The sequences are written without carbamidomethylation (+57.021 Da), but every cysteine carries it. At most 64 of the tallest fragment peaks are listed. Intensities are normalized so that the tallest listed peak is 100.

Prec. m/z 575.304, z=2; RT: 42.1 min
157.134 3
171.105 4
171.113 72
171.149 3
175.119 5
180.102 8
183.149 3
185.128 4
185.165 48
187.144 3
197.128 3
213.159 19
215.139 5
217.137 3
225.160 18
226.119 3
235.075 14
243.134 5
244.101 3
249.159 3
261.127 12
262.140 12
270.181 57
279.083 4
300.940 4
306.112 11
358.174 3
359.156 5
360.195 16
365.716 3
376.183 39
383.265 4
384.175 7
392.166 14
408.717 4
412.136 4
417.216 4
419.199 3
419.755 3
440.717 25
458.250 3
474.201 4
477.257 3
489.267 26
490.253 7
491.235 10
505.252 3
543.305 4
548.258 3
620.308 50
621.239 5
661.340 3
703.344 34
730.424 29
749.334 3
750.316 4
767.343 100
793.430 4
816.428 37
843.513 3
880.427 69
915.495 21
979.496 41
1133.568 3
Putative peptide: GIVIM(ox)MINDK
Match confidence: confident
Intensity explained: 82%
Bonds covered: 7 of 9
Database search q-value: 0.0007
Measured neutral mass: 1148.593 Da
Residues the ladder does not order: G1-I2, D9-K10
Explained peaks:
| m/z | ion |
|---|---|
| 171.113 | b2+ |
| 185.165 | internal-IV-CO |
| 213.159 | internal-IV |
| 261.127 | internal-IM(ox) |
| 262.140 | y2+ |
| 270.181 | b3+ |
| 279.083 | internal-M(ox)M |
| 358.174 | y3-H2O+ |
| 359.156 | y3-NH3+ |
| 360.195 | internal-VIM(ox) |
| 376.183 | y3+ |
| 383.265 | b4+ |
| 384.175 | y6++ |
| 392.166 | internal-IM(ox)M |
| 408.717 | y7-CH4SO++ |
| 440.717 | y7++ |
| 458.250 | y8-CH4SO++ |
| 474.201 | internal-MIND |
| 489.267 | y4+ |
| 490.253 | y8++ |
| 491.235 | internal-VIM(ox)M |
| 505.252 | internal-IM(ox)MI |
| 543.305 | parent-CH4SO++ |
| 620.308 | y5+ |
| 661.340 | b6+ |
| 703.344 | y6-CH4SO+ |
| 749.334 | y6-H2O+ |
| 750.316 | y6-NH3+ |
| 767.343 | y6+ |
| 816.428 | y7-CH4SO+ |
| 880.427 | y7+ |
| 915.495 | y8-CH4SO+ |
| 979.496 | y8+ |

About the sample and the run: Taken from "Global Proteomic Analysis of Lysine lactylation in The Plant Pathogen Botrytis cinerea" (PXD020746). Enzyme used for proteolysis: trypsin. The spectra come from Q Exactive HF, and fragmentation was by HCD.